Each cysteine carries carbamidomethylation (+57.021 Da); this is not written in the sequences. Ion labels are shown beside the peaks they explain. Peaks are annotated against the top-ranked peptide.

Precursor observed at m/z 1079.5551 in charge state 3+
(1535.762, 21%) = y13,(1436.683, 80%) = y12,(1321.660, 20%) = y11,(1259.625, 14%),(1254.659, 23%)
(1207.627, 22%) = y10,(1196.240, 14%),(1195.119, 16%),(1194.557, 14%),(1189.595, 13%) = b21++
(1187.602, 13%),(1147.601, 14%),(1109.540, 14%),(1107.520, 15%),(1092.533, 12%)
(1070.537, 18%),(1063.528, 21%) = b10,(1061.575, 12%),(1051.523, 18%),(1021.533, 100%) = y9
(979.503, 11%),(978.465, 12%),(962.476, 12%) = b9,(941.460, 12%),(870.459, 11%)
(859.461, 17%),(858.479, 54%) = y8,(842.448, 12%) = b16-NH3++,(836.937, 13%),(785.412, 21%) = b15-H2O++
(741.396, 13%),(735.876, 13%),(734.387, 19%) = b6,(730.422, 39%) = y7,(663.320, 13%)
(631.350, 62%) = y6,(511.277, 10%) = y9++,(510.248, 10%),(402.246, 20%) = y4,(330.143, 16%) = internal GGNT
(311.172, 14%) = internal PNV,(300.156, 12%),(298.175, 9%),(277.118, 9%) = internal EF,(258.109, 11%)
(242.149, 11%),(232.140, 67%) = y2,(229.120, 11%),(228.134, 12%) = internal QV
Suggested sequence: VMKEFVGGNTPNVLTLVDNWYQVTQGIGR selected as M+1 75%; alternatively VMKEFVGGNTPN[+0.9840]VLTLVDNWYQVTQGIGR 15%
A deamidated peptide is hard to tell from a heavier isotope of the unmodified one.
Protein's organism: Homo sapiens | Precursor neutral mass: 3235.643 Da (M+1 peak)

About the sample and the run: In terms of species, the sample is from Homo sapiens. The sample: material: lung tissue; clinical group: adjacent non-malignant lung tissue; method: nanoLC-MS/MS, Q Exactive Plus, data-dependent, label-free. Proteins were proteolysed with trypsin. Fragmentation | HCD.